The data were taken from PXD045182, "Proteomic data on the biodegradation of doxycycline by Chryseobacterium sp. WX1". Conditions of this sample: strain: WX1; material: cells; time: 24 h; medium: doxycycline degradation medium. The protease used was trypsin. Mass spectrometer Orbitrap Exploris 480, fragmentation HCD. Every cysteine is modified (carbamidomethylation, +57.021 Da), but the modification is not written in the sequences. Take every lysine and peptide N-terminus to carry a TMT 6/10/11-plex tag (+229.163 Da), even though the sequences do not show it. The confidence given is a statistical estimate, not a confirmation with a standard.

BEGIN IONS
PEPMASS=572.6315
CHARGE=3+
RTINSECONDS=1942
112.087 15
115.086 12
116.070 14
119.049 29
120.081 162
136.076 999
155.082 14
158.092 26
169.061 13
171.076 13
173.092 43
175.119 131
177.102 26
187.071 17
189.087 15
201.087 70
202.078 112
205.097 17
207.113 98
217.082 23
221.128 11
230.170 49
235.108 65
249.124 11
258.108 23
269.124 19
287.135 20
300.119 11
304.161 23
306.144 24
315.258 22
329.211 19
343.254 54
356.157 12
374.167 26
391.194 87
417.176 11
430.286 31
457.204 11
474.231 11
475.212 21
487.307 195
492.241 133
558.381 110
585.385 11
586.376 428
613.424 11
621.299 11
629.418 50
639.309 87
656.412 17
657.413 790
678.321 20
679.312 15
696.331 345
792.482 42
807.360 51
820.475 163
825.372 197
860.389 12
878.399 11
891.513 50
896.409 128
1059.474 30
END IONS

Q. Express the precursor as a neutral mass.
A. 1714.873 Da = 3 × (m/z − 1.00728).

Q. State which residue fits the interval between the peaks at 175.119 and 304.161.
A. The difference is 129.042, which corresponds to glutamate (E), residue mass 129.043.

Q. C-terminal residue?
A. Residue: arginine (R).

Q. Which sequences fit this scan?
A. LSGVAYAEGFTSER
Confidence in the match: firm

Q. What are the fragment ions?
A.
imm. Y 136.08
b5+ 657.41
b4+ 586.38
y6+ 696.33
y7+ 825.37
b3+ 487.31
b6+ 820.48
imm. F 120.08
y4+ 492.24
y1+ 175.12
y8+ 896.41
a4+ 558.38
internal AY-CO 207.11
y5+ 639.31
y3+ 391.19
internal AE 201.09
internal AY 235.11
b1+ 343.25
y7-H2O+ 807.36
a5+ 629.42
b7+ 891.51
intact tag 230.17
internal AE-CO 173.09
a6+ 792.48
b2+ 430.29
y9+ 1059.47
y1-NH3+ 158.09
y3-NH3+ 374.17
internal GF-CO 177.10
internal AYA 306.14
internal SE 217.08
internal AEG 258.11
y2+ 304.16
a1+ 315.26
y4-NH3+ 475.21
y6-H2O+ 678.32
y2-NH3+ 287.14
internal EG 187.07
internal GF 205.10
internal TS 189.09
imm. R-NH3 112.09
internal EG-H2O 169.06
internal TS-H2O 171.08
internal FT 249.12
internal FT-CO 221.13
y8-H2O+ 878.40
y5-H2O+ 621.30
y4-H2O+ 474.23

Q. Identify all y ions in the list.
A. y1, y2, y3, y4, y5, y6, y7, y8 and y9.

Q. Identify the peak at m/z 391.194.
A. The peak at m/z 391.194 comes from y3+, that is, the last 3 residues (SER), charge 1+.

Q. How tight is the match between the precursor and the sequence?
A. The error is -0.1 ppm, given a calculated m/z of 572.6316.